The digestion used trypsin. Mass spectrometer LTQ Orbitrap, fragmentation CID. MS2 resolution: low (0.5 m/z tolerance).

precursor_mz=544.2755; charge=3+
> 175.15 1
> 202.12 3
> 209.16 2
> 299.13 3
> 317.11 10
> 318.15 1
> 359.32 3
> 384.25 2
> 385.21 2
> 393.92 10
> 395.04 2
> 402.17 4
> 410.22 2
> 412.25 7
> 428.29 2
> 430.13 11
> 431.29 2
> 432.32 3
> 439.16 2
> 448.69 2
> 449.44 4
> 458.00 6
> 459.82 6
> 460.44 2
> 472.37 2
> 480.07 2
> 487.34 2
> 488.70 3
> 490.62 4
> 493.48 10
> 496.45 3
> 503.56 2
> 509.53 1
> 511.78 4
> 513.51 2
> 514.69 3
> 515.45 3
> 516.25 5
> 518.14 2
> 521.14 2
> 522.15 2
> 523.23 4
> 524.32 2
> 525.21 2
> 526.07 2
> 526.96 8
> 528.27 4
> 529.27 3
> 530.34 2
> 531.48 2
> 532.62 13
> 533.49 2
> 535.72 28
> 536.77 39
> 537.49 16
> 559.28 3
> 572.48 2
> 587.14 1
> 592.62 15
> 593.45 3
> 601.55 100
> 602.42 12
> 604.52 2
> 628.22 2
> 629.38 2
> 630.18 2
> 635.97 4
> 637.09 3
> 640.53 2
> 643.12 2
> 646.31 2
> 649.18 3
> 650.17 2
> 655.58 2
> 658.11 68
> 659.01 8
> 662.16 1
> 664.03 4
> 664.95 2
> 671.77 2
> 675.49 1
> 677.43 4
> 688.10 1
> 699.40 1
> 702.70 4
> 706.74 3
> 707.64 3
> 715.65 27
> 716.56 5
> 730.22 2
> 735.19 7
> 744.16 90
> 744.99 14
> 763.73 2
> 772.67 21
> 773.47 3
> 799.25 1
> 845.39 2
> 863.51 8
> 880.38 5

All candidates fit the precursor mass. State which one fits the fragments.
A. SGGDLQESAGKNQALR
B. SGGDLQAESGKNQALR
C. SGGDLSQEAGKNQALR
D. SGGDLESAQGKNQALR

Answer: D

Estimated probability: 99%
Ions assigned: b3 202.12; b4-H2O 299.13; b4 317.11; y7++ 393.92; b5 430.13; b5 isotope 431.29; y4 487.34; y9++ 493.48; y10++ 536.77; b6 559.28; y11-H2O++ or y11-NH3++ 592.62; y11++ or y5 601.55; y12++ 658.11; y13++ 715.65; y14++ 744.16; y15++ 772.67; b9 845.39